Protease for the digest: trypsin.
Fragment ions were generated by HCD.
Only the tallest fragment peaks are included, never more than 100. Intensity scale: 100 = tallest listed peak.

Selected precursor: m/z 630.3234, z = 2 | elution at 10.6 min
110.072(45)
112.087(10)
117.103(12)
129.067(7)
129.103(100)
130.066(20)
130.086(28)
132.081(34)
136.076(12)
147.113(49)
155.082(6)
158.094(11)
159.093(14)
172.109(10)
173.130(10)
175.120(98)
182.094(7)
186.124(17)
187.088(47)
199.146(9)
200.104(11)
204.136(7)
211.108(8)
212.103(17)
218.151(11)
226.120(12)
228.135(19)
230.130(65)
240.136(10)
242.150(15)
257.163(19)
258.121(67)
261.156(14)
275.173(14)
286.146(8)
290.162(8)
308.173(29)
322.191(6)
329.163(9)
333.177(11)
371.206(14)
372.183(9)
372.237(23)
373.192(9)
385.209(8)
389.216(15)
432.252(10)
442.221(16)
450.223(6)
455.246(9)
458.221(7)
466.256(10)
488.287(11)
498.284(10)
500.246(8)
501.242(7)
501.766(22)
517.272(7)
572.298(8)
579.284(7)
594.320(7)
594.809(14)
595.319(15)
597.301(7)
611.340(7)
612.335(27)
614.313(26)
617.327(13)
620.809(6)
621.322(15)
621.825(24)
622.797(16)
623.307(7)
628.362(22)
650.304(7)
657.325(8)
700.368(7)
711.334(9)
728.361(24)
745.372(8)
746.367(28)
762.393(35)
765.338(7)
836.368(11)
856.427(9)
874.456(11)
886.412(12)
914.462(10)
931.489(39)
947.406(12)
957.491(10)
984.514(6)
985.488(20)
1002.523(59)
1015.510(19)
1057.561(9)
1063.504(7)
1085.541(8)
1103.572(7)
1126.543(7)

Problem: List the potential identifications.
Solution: AWAGKEENVQK (prob. 99%)

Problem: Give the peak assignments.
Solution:
y1: 147.113
y2: 275.173
y4: 488.287
y5: 617.327
y6: 746.367
y7: 874.456
y8: 931.489
y9: 1002.523
y9^2: 501.766
y10^2: 594.809
b2: 258.121
b3: 329.163
b8: 886.412
b9: 985.488
y1-H2O: 129.103
y1-NH3: 130.086
y2-H2O: 257.163
y6-H2O: 728.361
y8-NH3: 914.462
y9-H2O: 984.514
a2: 230.130
parent-H2O^2: 621.322
imm W: 159.093

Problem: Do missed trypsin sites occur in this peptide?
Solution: 1, C-terminal to K5.

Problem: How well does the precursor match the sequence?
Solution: +1.3 ppm, based on a calculated m/z of 630.3226.

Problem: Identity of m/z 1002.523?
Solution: The peak at m/z 1002.523 comes from y9, that is, the last 9 residues (AGKEENVQK), charge 1+.

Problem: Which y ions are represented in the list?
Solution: y1, y2, y4, y5, y6, y7, y8, y9 and y10.